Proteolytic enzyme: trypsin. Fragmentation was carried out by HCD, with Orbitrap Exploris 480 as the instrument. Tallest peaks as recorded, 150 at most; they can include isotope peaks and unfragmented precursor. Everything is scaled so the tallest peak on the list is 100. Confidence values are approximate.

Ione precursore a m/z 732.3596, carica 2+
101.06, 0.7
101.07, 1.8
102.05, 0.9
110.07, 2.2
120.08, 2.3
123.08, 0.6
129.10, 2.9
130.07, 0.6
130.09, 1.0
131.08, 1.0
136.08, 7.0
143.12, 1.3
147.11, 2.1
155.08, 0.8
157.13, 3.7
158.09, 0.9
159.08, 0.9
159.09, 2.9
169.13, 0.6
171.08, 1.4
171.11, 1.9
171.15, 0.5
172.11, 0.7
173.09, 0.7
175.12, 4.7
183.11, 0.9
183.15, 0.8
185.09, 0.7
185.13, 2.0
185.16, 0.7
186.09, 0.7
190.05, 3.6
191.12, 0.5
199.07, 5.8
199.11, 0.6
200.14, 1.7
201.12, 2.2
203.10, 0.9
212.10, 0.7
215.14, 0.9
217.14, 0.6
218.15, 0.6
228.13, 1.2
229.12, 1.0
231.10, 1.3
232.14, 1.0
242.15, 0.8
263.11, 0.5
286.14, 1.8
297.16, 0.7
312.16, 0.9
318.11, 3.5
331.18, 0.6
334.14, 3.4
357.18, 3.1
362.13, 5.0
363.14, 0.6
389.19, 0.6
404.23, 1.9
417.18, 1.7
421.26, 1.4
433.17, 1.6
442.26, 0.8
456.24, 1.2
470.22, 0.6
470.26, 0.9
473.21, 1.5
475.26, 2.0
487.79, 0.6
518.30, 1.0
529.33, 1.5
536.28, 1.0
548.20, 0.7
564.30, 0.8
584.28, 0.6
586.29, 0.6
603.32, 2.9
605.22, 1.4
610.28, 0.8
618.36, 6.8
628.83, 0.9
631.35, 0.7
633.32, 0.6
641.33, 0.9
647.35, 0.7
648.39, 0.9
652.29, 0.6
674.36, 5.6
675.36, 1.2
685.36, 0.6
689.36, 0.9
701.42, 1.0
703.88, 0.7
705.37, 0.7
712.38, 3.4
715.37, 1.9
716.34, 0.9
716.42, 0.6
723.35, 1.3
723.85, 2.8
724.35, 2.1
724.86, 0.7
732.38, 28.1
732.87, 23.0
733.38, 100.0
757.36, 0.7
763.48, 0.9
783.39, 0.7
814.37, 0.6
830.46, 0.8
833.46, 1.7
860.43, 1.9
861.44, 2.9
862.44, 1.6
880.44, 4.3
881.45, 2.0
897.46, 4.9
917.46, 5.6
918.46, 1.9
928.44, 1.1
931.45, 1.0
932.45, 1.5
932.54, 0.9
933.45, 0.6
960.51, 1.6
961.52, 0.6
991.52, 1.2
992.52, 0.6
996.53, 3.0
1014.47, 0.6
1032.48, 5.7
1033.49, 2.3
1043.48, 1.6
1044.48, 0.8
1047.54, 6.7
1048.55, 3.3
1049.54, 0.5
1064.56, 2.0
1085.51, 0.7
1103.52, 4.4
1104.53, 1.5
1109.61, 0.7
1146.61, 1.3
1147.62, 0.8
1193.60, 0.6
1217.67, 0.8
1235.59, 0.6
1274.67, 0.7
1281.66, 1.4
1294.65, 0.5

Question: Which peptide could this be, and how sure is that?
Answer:
* [+42.0106]-M[+15.9949]QVSVETTQGLGR, probability 99%

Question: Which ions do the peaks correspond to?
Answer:
| m/z | ion |
|---|---|
| 101.07 | immonium Q |
| 102.05 | immonium E |
| 158.09 | y_1-NH3 |
| 175.12 | y_1 |
| 190.05 | b_1 |
| 232.14 | y_2 |
| 318.11 | b_2 |
| 389.19 | a_3 |
| 417.18 | b_3 |
| 628.83 | y_12-H2O++ |
| 631.35 | y_6 |
| 715.37 | y_7-NH3 |
| 723.85 | precursor-NH3++ |
| 724.35 | precursor-NH3++ isotope |
| 861.44 | y_8 |
| 862.44 | y_8 isotope |
| 960.51 | y_9 |
| 961.52 | y_9 isotope |
| 1047.54 | y_10 |
| 1048.55 | y_10 isotope |
| 1049.54 | y_10 2nd isotope |
| 1146.61 | y_11 |
| 1147.62 | y_11 isotope |
| 1274.67 | y_12 |
Another precursor seems to contribute: VATEFSETAPATLK/2 at m/z 732.88, with y_1 147.11, b_2 171.11, y_5 529.33, y_8 830.46, b_10 1033.49, y_10 1064.56, b_11 1104.53, y_11 1193.60, y_12 1294.65